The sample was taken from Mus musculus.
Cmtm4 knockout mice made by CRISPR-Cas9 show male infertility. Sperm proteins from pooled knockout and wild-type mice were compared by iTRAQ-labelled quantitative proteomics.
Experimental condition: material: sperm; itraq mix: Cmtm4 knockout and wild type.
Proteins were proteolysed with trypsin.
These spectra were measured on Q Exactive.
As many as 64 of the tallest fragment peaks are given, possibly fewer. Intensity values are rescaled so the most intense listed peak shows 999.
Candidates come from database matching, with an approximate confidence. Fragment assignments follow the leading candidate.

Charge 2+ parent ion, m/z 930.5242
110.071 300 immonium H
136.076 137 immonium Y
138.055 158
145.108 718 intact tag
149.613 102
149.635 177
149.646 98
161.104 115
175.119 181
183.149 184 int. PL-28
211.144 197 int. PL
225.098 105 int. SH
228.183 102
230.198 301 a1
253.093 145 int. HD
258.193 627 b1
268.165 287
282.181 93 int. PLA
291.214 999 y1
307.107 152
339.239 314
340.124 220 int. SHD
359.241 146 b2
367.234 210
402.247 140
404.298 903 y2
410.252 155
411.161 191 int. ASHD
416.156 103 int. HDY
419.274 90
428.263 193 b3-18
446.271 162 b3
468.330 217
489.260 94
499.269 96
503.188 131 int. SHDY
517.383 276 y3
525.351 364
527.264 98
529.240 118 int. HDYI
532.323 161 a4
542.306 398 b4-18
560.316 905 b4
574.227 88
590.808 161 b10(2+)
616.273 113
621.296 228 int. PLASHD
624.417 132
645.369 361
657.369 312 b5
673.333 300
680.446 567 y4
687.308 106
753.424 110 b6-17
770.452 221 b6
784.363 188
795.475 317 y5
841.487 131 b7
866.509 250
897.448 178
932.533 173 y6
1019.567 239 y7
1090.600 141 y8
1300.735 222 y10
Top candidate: [+144.1021]-LTSNPLASHDYILK[+144.1021]
Estimated confidence: confident
Calculated monoisotopic mass: 1859.0396 Da
Bonds covered: 13 of 13
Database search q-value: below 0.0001
Protein: Endoplasmic reticulum-Golgi intermediate compartment protein 1 (Ergic1, Q9DC16)
Protein positions: 177-190
Protein's organism: Mus musculus
Observed mass: 1859.034 Da
Residues the ladder does not order: none